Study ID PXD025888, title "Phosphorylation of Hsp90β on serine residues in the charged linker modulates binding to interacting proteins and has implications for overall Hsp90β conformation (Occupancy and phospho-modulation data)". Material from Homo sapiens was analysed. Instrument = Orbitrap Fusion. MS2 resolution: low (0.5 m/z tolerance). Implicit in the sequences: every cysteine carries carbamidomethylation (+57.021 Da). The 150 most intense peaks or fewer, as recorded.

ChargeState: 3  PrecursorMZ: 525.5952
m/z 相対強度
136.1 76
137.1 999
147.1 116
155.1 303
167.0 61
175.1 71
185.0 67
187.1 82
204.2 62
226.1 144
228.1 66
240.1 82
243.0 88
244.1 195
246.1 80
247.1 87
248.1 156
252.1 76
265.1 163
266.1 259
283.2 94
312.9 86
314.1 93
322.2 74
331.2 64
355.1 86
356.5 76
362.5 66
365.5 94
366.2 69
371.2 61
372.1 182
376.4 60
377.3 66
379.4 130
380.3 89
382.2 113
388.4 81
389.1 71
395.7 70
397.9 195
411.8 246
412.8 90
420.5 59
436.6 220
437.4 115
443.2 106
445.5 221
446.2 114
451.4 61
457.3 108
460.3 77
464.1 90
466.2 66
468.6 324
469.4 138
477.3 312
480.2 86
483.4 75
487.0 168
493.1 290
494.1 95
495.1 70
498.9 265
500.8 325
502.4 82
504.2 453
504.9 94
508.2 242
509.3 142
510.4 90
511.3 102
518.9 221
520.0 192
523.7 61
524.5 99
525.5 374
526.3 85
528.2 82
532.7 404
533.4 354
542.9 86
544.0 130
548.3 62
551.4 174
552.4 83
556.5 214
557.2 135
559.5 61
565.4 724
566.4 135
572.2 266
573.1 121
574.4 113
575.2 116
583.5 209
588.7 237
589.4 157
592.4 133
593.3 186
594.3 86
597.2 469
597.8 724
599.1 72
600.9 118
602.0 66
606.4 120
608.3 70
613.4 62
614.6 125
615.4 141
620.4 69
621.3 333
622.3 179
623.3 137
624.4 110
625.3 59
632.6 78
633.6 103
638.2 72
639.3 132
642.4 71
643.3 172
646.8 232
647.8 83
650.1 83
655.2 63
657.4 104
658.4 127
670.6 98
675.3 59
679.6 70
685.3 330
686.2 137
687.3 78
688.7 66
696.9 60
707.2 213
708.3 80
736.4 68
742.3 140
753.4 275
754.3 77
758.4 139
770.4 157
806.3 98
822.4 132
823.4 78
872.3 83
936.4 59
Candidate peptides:
* R[+10.0083]M[+15.9949]EELHNQEVQK[+8.0142], probability 99%
Mods: a heavy SILAC label on R1, oxidation on M2 and a heavy SILAC label on K12; Chemical formula: C51[13C]12H105N15[15N]6O23S; Theoretical neutral mass: 1573.7638 Da; Precursor mass error: +0.0 ppm; Bond coverage: 10 of 11; Species: Homo sapiens; Observed mass: 1573.764 Da
Assigned peaks:
* 155.1 = y1
* 283.2 = y2
* 382.2 = y3
* 511.3 = y4
* 639.3 = y5
* 753.4 = y6
* 377.3 = y6^2
* 502.4 = y8^2
* 314.1 = b2
* 443.2 = b3
* 572.2 = b4
* 685.3 = b5
* 822.4 = b6
* 411.8 = b6^2
* 936.4 = b7
* 468.6 = b7^2
* 532.7 = b8^2
* 597.2 = b9^2
* 646.8 = b10^2
* 137.1 = y1-H2O
* 573.1 = b4 iso1
* 686.2 = b5 iso1
* 754.3 = y6 iso1
* 823.4 = b6 iso1